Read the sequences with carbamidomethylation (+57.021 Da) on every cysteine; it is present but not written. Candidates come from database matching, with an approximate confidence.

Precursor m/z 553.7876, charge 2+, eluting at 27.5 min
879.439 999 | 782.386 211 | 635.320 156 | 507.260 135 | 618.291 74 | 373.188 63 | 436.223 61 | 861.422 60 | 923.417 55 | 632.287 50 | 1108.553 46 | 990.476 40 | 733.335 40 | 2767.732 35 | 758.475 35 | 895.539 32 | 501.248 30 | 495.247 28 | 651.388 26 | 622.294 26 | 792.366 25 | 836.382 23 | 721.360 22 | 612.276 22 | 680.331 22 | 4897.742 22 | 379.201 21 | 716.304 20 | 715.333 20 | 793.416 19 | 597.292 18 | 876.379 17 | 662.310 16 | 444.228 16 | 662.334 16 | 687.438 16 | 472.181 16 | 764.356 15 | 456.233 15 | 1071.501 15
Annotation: y3+ = 379.20, y4+ = 436.22, y5+ = 507.26, y6+ = 635.32, y7+ = 782.39, y8+ = 879.44, y6-NH3+ = 618.29, y8-H2O+ = 861.42, y9-NH3+ = 990.48, y9-H2O++ = 495.25, internal QPF = 373.19, internal PFQA = 444.23, internal QPFQ = 501.25, internal PFQAGM = 632.29
Best candidate: VQPFQAGMTK
Conf.: near certain
Could also be: none found
Modified residues: none
Molecular formula: C49H79N13O14S
Theoretical neutral mass: 1105.5590 Da
Mass error: +1.5 ppm
Explained intensity: 75%
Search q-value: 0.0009
Measured neutral mass: 1105.561 Da
Stretches of unproven order: V1-Q2, M8-K10

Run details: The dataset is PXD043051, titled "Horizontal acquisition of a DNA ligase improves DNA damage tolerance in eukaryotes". Sample: Adineta vaga. Experimental condition: material: whole animal soluble protein extract. The digestion used trypsin. MS instrument: timsTOF Pro.